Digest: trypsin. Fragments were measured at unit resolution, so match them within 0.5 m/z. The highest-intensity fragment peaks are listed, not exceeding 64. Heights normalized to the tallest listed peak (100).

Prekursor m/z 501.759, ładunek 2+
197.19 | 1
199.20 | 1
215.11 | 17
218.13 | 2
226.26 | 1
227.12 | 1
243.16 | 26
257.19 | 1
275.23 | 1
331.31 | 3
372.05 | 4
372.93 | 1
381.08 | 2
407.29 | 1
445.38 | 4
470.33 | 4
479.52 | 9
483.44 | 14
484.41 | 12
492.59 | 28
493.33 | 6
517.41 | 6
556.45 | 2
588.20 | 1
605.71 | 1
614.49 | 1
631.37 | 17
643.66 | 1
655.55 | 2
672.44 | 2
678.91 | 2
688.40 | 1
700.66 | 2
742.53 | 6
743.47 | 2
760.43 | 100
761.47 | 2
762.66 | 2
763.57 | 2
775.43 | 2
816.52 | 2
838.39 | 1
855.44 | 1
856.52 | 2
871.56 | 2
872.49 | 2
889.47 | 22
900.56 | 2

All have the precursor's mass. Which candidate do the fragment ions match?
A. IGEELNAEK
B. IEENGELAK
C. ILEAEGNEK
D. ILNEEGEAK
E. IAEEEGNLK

Selected: B, IEENGELAK.

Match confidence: confident, 99%
Peaks accounted for: {"y(7)": 760.43, "precursor-H2O 2+": 492.59, "b(2)": 243.16, "y(8)": 889.47, "y(6)": 631.37, "a(2)": 215.11, "y(7)-H2O": 742.53, "y(5)": 517.41, "y(8) 2+": 445.38, "y(3)": 331.31, "b(8)": 856.52, "y(2)": 218.13, "y(7) isotope": 761.47}